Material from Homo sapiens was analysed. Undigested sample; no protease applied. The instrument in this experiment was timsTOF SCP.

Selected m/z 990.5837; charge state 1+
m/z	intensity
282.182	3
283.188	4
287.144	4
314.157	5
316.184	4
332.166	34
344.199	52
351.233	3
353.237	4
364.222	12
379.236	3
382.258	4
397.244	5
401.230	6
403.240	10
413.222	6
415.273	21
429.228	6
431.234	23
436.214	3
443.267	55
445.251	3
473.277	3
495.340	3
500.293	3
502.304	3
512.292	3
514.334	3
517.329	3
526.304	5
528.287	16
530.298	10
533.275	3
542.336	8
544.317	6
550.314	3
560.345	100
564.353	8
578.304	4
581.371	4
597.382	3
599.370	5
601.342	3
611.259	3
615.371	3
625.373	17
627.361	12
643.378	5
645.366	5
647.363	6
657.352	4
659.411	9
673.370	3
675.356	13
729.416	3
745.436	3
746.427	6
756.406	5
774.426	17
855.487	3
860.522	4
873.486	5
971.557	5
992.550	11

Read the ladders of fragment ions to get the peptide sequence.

The precursor m/z of 990.5837 at charge 1+ translates to a neutral mass of 989.576 Da.

y ladder, read from the C-terminal end, beginning with water plus a proton (19.018):
y(n) 364.222: +345.204 = a stretch of undetermined residues
y(n) 560.345: +196.123 = possibly P + V
y(n) 659.411: +99.066 = V
Gap from the last y ion to MH+: 331.17 = a stretch of undetermined residues

Reading the b ions from the N-terminus, with a proton (1.007) as the start:
b(n) 332.166: +331.159 = a stretch of undetermined residues
b(n) 431.234: +99.068 = V
b(n) 528.287: +97.053 = P
b(n) 627.361: +99.074 = V
b(n) 774.426: +147.065 = F
b(n) 873.486: +99.060 = V
Mass difference, last b ion to MH+ minus H2O: 99.09 = V

These steps get as far as (331.159 Da)VPVFVV, leaving the gaps open.

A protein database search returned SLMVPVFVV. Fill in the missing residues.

SLM accounts for the 331.159 gap (calc. 331.157).
The peptide's calculated mass is 989.562 Da.

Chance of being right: 0.99
Assigned peaks: y_5 560.345 | int VPVF 443.267 | int LMV 344.199 | b_3 332.166 | b_4 431.234 | b_7 774.426 | b_5 528.287 | b_6 627.361 | y_3 364.222 | a_4 403.240 | y_6 659.411 | a_7 746.427 | b_4-H2O 413.222 | b_8 873.486 | b_7-H2O 756.406 | a_5 500.293 | b_8-H2O 855.487